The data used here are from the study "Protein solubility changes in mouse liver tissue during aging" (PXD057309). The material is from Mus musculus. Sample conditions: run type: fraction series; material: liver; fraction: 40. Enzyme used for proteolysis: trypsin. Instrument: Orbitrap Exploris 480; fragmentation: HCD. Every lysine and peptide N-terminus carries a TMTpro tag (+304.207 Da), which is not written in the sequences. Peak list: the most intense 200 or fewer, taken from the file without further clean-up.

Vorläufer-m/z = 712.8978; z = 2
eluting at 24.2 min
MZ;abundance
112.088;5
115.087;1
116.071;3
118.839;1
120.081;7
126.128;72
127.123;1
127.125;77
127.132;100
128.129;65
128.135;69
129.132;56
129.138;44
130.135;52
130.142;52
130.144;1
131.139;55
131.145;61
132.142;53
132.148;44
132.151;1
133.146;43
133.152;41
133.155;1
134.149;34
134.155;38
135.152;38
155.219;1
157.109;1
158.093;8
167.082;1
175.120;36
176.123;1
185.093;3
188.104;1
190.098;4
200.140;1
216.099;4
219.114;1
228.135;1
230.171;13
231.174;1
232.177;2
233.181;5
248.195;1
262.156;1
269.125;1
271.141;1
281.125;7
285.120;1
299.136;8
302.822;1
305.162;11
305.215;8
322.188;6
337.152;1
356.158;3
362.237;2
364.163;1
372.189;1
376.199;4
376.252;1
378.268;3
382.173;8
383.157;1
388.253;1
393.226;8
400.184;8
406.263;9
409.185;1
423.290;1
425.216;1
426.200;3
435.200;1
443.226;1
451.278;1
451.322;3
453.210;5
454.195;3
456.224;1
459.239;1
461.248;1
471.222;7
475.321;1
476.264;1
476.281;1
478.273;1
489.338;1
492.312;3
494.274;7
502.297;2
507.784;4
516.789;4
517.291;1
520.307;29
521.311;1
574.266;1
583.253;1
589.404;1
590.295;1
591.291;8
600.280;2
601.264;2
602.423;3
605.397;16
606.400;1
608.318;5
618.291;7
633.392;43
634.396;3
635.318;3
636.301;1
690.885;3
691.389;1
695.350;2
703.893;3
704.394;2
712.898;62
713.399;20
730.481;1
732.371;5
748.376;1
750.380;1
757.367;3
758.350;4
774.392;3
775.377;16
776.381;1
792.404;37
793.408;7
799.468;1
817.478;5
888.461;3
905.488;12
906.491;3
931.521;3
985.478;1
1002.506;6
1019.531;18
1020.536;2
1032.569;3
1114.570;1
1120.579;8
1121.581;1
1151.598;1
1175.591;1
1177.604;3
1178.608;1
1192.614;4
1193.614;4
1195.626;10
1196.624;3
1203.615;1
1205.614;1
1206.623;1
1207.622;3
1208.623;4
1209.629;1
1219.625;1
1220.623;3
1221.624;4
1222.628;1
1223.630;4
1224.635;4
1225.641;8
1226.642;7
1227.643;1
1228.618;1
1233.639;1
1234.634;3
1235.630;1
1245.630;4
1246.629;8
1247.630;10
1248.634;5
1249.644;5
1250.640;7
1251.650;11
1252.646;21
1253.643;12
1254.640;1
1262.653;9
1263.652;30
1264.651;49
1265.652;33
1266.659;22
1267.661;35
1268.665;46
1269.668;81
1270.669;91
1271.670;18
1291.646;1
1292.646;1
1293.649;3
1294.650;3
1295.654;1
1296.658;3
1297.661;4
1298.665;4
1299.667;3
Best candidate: TNLPSNTAFR
Reliability: secure, 99%
Mods: only the fixed ones
Elemental formula: C56[13C]7H102N16[15N]2O19
Theoretical neutral mass: 1423.7744 Da
Error: +4.6 ppm
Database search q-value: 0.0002
Precursor neutral mass: 1423.781 Da
Order not shown by the fragments: none
What each peak is:
| m/z | ion |
|---|---|
| 112.088 | Imm-R-17 |
| 120.081 | Imm-F |
| 126.128 | reporter |
| 127.123 | reporter |
| 127.125 | reporter |
| 127.132 | reporter |
| 128.129 | reporter |
| 128.135 | reporter |
| 129.132 | reporter |
| 129.138 | reporter |
| 130.135 | reporter |
| 130.142 | reporter |
| 130.144 | reporter |
| 131.139 | reporter |
| 131.145 | reporter |
| 132.142 | reporter |
| 132.148 | reporter |
| 132.151 | reporter |
| 133.146 | reporter |
| 133.152 | reporter |
| 133.155 | reporter |
| 134.149 | reporter |
| 134.155 | reporter |
| 135.152 | reporter |
| 157.109 | y1-18 |
| 158.093 | y1-17 |
| 175.120 | y1 |
| 176.123 | y1 isotope |
| 281.125 | internal PSN-18 |
| 299.136 | internal PSN |
| 305.162 | y2-17 |
| 305.215 | intact tag |
| 322.188 | y2 |
| 376.199 | y3-17 |
| 378.268 | a1 |
| 393.226 | y3 |
| 400.184 | internal PSNT |
| 406.263 | b1 |
| 471.222 | internal PSNTA |
| 476.264 | y4-18 |
| 492.312 | a2 |
| 494.274 | y4 |
| 502.297 | b2-18 |
| 520.307 | b2 |
| 521.311 | b2 isotope |
| 591.291 | y5-17 |
| 605.397 | a3 |
| 606.400 | a3 isotope |
| 608.318 | y5 |
| 618.291 | internal PSNTAF |
| 633.392 | b3 |
| 634.396 | b3 isotope |
| 695.350 | y6 |
| 703.893 | parent-18(2+) |
| 704.394 | parent-18(2+) isotope |
| 712.898 | parent(2+) |
| 713.399 | parent(2+) isotope |
| 774.392 | y7-18 |
| 775.377 | y7-17 |
| 776.381 | y7-17 isotope |
| 792.404 | y7 |
| 793.408 | y7 isotope |
| 799.468 | b5-18 |
| 817.478 | b5 |
| 888.461 | y8-17 |
| 905.488 | y8 |
| 906.491 | y8 isotope |
| 931.521 | b6 |
| 1002.506 | y9-17 |
| 1019.531 | y9 |
| 1020.536 | y9 isotope |
| 1032.569 | b7 |
| 1233.639 | b9-17 |